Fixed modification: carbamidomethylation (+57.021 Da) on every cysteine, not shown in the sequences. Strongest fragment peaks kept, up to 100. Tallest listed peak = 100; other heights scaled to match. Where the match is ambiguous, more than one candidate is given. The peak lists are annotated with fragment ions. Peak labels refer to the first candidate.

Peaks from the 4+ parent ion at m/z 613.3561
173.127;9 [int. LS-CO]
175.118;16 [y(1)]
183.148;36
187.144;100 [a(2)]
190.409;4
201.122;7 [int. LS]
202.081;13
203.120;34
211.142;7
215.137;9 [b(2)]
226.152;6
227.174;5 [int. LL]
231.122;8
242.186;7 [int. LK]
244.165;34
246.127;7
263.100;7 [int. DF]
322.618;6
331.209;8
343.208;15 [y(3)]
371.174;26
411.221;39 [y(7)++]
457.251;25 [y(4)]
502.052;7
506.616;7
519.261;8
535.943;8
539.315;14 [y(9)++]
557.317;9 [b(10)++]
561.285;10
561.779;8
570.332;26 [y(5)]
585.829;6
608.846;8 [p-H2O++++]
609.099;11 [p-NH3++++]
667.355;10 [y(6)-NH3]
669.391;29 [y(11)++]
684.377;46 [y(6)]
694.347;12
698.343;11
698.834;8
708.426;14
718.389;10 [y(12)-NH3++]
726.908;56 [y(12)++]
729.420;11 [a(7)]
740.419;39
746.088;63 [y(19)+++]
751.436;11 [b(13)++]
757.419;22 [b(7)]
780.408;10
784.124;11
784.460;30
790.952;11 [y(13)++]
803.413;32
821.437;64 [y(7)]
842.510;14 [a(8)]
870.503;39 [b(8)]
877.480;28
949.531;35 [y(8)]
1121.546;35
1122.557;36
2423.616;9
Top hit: TLSERGLLKDFLKKHNLNPAR (very strong)
Mods: none | Chemical formula: C109H184N34O30 | Error: +1.4 ppm | Measured neutral mass: 2449.395 Da | Order not shown by the fragments: T1-L2, S3-L7, F11-L12, P19-A20

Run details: Species: Homo sapiens. Experimental condition: material: urine; method: MStern blot, Q Exactive, 75 min gradient, DDA. Proteins were proteolysed with trypsin. Fragmented by HCD.